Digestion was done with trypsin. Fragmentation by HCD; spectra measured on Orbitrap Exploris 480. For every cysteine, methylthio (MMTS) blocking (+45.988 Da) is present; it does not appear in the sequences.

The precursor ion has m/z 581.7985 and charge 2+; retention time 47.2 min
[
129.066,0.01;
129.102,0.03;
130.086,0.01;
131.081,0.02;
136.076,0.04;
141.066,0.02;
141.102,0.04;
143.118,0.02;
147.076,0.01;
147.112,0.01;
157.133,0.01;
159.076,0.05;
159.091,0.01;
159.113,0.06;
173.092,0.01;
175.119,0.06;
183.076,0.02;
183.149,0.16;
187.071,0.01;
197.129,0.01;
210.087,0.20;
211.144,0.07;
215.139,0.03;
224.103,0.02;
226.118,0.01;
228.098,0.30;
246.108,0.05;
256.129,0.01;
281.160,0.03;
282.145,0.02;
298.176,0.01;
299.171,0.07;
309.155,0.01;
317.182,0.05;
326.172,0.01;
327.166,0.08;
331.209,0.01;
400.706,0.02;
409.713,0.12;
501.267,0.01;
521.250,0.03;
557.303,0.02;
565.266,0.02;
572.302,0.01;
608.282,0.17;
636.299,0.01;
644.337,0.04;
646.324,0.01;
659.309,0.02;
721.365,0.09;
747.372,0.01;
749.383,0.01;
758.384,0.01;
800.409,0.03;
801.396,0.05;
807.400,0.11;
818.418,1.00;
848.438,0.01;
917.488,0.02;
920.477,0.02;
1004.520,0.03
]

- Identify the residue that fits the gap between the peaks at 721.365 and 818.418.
  They sit 97.053 apart, and that matches proline (P) (residue mass 97.053).

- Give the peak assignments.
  {"a(2)": 131.081, "b(2)-H2O": 141.066, "b(2)": 159.076, "y(1)": 175.119, "PL-CO internal": 183.149, "VP internal": 197.129, "PL internal": 211.144, "b(3)-H2O": 228.098, "b(3)": 246.108, "PLS internal": 298.176, "b(4)-H2O": 327.166, "y(7)-H2O²⁺": 400.706, "y(7)²⁺": 409.713, "y(4)": 521.250, "y(5)": 608.282, "y(6)": 721.365, "y(7)-H2O": 800.409, "y(7)-NH3": 801.396, "y(7)": 818.418, "y(8)": 917.488, "y(9)": 1004.520}

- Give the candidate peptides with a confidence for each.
  ASSVPLSSMQR
Conf.: confident, 99%